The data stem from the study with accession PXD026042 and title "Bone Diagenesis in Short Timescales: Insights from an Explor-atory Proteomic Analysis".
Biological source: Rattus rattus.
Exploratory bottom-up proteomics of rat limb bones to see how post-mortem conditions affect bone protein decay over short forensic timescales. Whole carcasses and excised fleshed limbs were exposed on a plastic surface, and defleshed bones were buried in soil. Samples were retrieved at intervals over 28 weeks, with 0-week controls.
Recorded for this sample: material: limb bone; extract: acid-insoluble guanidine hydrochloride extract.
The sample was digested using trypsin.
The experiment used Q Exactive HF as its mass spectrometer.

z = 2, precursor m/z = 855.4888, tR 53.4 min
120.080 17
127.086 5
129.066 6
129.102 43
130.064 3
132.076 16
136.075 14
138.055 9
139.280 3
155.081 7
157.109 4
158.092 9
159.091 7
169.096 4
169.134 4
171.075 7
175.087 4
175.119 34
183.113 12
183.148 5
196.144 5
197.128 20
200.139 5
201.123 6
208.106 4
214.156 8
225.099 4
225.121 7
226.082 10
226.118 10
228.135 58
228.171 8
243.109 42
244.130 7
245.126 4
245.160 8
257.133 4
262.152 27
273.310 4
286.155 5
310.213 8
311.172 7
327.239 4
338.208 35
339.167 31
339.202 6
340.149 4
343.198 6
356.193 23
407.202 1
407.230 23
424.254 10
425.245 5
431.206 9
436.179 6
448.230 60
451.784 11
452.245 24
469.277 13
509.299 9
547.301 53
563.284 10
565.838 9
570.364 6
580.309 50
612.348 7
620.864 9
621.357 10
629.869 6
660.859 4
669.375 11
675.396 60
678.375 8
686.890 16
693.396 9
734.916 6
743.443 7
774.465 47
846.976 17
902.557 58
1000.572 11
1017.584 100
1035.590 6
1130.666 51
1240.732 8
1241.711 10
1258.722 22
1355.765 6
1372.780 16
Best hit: [-17.0265]-QILNQIDKVKVWSR (99%)
Modified residues: cyclisation to pyroglutamate on the N-terminus
Formula: C78H128N22O21
Mass error: +0.4 ppm
Protein match: Alpha-2-HS-glycoprotein (Ahsg, P24090)
Observed mass: 1708.963 Da
Fragment annotation:
m/z 1017.58: y8
m/z 675.40: y5
m/z 448.23: y3
m/z 228.14: int. LN
m/z 902.56: y7
m/z 547.30: y4
m/z 1130.67: y9
m/z 580.31: b5
m/z 774.47: y6
m/z 243.11: int. NQ
m/z 338.21: b3
m/z 175.12: y1
m/z 262.15: y2
m/z 452.25: b4
m/z 356.19: int. LNQ
m/z 1258.72: y10
m/z 197.13: a2
m/z 846.98: p-NH3^2+
m/z 1372.78: y11
m/z 686.89: y11^2+
m/z 469.28: int. ILNQ
m/z 1000.57: y8-NH3
m/z 451.78: y7^2+
m/z 424.25: a4
m/z 1241.71: y10-NH3
m/z 563.28: b5-NH3
m/z 621.36: y10-NH3^2+
m/z 158.09: y1-NH3
m/z 565.84: y9^2+
m/z 693.40: b6
m/z 620.86: y10-H2O^2+
m/z 431.21: y3-NH3
m/z 509.30: y8^2+
m/z 678.38: y11-NH3^2+
m/z 310.21: a3
m/z 228.17: int. KV
m/z 1240.73: y10-H2O
m/z 225.12: b2
m/z 244.13: int. DK
m/z 159.09: Imm-W
m/z 743.44: y12^2+
m/z 343.20: int. DKV
m/z 1035.59: b9
m/z 629.87: y10^2+
m/z 1355.77: y11-NH3
m/z 734.92: y12-NH3^2+
m/z 286.16: int. VW
m/z 200.14: int. LN-CO
m/z 245.13: y2-NH3
m/z 157.11: y1-H2O
m/z 327.24: int. VKV